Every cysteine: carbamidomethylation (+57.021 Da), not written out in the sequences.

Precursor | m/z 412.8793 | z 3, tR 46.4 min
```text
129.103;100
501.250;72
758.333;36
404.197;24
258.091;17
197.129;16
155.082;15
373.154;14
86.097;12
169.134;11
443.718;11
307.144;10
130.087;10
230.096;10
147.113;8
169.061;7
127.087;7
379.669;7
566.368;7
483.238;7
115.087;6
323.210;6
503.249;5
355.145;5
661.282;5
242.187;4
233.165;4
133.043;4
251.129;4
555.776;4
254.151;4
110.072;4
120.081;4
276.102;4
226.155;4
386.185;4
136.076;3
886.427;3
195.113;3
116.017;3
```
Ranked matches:
1. GPT(-h2o)IKPCPPCK (highly likely)
Calculated mass: 1235.6155 Da | Share of listed intensity explained: 84% | Bond coverage: 8 of 10 | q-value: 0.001 | Precursor neutral mass: 1235.616 Da
Interpreted peaks:
* 129.103 = y1-H2O
* 501.250 = y4
* 758.333 = y6
* 404.197 = y3
* 258.091 = internal PC
* 197.129 = internal T(-h2o)I
* 155.082 = b2
* 86.097 = Imm-L/I
* 169.134 = internal T(-h2o)I-CO
* 443.718 = y7++
* 307.144 = y2
* 130.087 = y1-NH3
* 230.096 = internal PC-CO
* 147.113 = y1
* 127.087 = a2
* 379.669 = y6++
* 483.238 = y4-H2O
* 355.145 = internal PCP
* 661.282 = y5
* 242.187 = internal IK
* 133.043 = Imm-C(cam)
* 251.129 = y4++
* 226.155 = internal KP
* 386.185 = y3-H2O
* 886.427 = y7
* 195.113 = internal PP

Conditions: Digestion enzyme: trypsin. Spectra were recorded on Q Exactive HF using HCD fragmentation.